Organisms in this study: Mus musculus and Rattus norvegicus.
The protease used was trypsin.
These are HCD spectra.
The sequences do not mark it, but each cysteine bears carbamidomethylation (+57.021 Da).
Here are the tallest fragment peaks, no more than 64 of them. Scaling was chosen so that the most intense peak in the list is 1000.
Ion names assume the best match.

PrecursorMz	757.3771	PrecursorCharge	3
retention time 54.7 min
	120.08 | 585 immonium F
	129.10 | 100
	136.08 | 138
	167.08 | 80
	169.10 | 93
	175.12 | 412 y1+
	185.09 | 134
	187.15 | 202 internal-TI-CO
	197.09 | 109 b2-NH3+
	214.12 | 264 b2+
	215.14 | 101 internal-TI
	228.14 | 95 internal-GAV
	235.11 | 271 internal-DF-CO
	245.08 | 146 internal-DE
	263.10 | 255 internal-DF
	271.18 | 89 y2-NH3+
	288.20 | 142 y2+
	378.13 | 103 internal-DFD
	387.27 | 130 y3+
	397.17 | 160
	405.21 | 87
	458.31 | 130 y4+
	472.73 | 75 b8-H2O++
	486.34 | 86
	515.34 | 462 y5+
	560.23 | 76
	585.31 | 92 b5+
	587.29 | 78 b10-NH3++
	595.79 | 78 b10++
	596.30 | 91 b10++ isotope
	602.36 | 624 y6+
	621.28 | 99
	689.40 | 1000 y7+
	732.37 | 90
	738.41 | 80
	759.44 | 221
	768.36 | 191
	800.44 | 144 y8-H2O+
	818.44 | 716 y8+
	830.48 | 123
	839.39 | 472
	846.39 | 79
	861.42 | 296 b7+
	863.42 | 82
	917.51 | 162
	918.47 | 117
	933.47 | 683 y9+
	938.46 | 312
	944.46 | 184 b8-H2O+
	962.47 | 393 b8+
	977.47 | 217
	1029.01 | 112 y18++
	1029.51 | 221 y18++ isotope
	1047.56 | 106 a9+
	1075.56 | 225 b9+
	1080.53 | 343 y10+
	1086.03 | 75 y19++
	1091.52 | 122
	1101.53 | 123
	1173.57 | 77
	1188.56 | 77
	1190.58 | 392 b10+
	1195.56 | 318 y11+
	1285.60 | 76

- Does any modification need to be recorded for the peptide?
  No.

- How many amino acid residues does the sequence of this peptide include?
  It has 20 residues.

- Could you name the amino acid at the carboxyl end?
  Arginine, R.

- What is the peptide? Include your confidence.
  VNSQRFETIDFDESSGAVLR
Probability correct: 99%

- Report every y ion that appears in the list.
  y1, y2, y3, y4, y5, y6, y7, y8, y9, y10, y11, y18 and y19.

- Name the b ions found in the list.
  b2, b5, b7, b8, b9 and b10.

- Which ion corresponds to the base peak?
  For m/z 689.40, the assignment is y7+: the last 7 residues (SSGAVLR), charge 1+.

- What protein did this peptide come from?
  Receptor-type tyrosine-protein phosphatase S (Ptprs, B0V2N1, Mus musculus), residues 73 to 92; it is shared, with other genes numbering 4.